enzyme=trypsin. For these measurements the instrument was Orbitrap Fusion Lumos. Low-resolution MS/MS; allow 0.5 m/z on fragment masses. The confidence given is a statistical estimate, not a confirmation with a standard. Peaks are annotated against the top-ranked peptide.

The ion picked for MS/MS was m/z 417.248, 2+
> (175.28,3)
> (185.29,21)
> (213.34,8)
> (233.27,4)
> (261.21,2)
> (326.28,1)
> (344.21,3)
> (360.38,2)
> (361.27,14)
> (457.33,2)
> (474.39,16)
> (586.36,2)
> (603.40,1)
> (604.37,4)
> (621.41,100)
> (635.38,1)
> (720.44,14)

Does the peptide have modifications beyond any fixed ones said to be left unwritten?
No, there is none to report.

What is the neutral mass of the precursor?
The calculation (m/z − 1.00728) × 2 returns 832.481 Da.

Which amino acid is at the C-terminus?
R (arginine).

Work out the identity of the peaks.
175.28 y1 +R, 361.27 y3 +GE, 474.39 y4 +L, 621.41 y5 +F, 720.44 y6 +V, 213.34 b2 +LV, 360.38 b3 +F, 344.21 y3-NH3, 603.40 y5-H2O, 604.37 y5-NH3, 185.29 a2

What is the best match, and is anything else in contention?
LVFLGER
Estimated confidence: 0.99
Close rivals: none

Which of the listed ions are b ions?
b2 and b3.

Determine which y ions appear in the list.
y1, y3, y4, y5 and y6.

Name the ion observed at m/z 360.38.
At m/z 360.38: b3, corresponding to the first 3 residues (LVF), charge 1+.

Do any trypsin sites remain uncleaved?
No.